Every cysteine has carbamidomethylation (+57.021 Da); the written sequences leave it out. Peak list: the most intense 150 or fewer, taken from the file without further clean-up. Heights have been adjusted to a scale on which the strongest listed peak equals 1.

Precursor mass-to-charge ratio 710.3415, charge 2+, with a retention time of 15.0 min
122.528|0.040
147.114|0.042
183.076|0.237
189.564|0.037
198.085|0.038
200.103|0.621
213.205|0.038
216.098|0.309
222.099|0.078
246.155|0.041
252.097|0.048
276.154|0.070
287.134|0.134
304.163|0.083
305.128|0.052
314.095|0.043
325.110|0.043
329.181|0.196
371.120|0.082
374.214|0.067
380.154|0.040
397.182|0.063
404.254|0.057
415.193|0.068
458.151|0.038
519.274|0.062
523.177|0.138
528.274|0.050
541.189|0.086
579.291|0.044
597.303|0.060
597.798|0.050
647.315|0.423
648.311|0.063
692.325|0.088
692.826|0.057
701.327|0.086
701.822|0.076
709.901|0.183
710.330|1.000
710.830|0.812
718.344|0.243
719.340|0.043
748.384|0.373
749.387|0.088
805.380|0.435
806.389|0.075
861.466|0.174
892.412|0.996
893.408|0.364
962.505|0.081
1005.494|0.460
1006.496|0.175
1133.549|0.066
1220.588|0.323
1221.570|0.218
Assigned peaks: 246.155 y2 +AR | 374.214 y3 +Q | 647.315 y6 +GTD | 718.344 y7 +A | 805.380 y8 +S | 892.412 y9 +S | 1005.494 y10 +L | 1133.549 y11 +Q | 1220.588 y12 +S | 200.103 b2 +AQ | 287.134 b3 +S | 415.193 b4 +Q | 528.274 b5 +L | 183.076 b2-NH3 | 397.182 b4-H2O | 597.303 b6-H2O | 701.327 prec-H2O++ | 198.085 int QS-H2O | 216.098 int QS | 329.181 int SQL | 806.389 y8 M+1 | 893.408 y9 M+1 | 1006.496 y10 M+1
Best match: AQSQLSSAGTDQAR - 90%
Chemical formula: C55H94N20O24
Calculated mass: 1418.6750 Da
Explained intensity: 56%
Cleavages seen: 9 of 13
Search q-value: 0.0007
Measured neutral mass: 1418.668 Da

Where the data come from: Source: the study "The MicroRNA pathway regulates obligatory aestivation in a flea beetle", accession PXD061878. The sample derives from Psylliodes chrysocephalus. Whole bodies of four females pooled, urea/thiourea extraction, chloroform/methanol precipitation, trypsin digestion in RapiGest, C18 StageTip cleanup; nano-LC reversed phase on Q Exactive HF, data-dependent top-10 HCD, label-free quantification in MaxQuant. Sample conditions: material: whole body, adult females (pool of 4). The peptides come from proteins digested with trypsin. Peptides were fragmented with HCD.